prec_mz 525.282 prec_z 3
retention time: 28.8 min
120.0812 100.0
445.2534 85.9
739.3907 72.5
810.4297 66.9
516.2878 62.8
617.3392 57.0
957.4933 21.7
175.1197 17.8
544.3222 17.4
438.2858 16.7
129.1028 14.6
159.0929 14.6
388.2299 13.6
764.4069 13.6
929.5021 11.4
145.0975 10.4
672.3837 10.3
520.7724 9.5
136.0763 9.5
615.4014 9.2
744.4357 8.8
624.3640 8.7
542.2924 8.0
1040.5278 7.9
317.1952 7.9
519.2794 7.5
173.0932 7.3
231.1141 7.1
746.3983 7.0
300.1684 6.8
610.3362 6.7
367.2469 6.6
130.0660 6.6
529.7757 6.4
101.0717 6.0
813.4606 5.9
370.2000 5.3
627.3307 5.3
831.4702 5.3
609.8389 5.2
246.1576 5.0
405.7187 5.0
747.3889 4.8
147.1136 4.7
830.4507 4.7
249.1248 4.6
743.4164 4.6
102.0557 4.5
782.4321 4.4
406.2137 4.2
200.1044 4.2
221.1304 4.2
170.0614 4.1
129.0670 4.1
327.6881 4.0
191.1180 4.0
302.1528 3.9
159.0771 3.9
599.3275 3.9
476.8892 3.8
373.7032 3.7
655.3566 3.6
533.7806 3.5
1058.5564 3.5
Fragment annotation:
y1 175.1197
y2 246.1576
y3 317.1952
y4 388.2299
y5 445.2534
y6 516.2878
y7 617.3392
y8 764.4069
b3 367.2469
b4 438.2858
b5 624.3640
b6 739.3907
b6(2+) 370.2000
b7 810.4297
b7(2+) 405.7187
b8 957.4933
b9 1058.5564
b9(2+) 529.7757
y3-NH3 300.1684
y7-H2O 599.3275
y8-H2O 746.3983
y8-NH3 747.3889
y8-H2O(2+) 373.7032
b9-H2O 1040.5278
b9-H2O(2+) 520.7724
a7 782.4321
a8 929.5021
prec-H2O(3+) 519.2794
int AG-CO 101.0717
int AG 129.0670
int TA-CO 145.0975
int TA 173.0932
int AGA 200.1044
int FT-CO 221.1304
int FT-H2O 231.1141
int FT 249.1248
imm. F 120.0812
imm. W 159.0929
Peptide: RPIAWDAFTAGAAAR [0.99]
Formula: C71H108N22O19
Monoisotopic mass: 1572.8161 Da
Intensity explained: 81%
Cleavages seen: 12 of 14
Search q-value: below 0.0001
Residues the ladder does not order: R1-I3

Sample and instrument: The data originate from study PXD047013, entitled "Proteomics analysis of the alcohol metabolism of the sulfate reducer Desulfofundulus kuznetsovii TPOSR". The biological source of the sample is Desulfofundulus sp. TPOSR. Conditions of this sample: strain: TPOSR (DSM 110707); genome: GCF_011393055.1; material: cells; treatment: lactate (20 mM) as electron donor; time: mid-exponential phase. The enzyme used for digestion was trypsin. The spectra come from Orbitrap Exploris 480, and fragmentation was by HCD.